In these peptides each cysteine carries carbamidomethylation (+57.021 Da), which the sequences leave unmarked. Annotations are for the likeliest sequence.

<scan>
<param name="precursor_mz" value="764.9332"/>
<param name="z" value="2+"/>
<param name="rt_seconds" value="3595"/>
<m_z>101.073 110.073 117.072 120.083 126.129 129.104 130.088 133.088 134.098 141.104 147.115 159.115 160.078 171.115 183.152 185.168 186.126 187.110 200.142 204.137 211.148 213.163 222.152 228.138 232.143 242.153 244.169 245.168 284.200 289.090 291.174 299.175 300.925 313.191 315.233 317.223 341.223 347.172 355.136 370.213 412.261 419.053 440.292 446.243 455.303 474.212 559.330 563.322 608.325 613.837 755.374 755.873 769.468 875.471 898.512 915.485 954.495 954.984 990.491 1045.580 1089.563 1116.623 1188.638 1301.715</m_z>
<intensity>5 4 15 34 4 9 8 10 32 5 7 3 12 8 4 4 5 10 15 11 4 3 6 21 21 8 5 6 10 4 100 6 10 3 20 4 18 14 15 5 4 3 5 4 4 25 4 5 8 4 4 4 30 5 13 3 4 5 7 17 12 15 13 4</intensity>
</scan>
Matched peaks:
y1: 147.12
y2: 244.17
y8: 875.47
y9: 990.49
y10: 1089.56
y11: 1188.64
y12: 1301.72
b2: 228.14
b3: 341.22
b4: 440.29
y1-H2O: 129.10
y1-NH3: 130.09
a2: 200.14
internal-ALN: 299.18
internal-ALNF: 446.24
immonium F: 120.08
Top candidate: NLIVVDALNFDAPK [firm]
Elemental formula: C70H113N17O21
Calculated mass: 1527.8297 Da
Cleavages seen: 7 of 13
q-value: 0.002
Source protein: Large ribosomal subunit protein uL4 (rplD, A0AAW9JW07)
Residues: 122-135
Observed mass: 1527.852 Da

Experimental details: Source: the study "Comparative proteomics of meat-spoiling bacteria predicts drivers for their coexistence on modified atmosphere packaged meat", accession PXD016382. Enzyme: trypsin. The peptide ions were fragmented by HCD; the mass spectrometer was Q Exactive HF-X.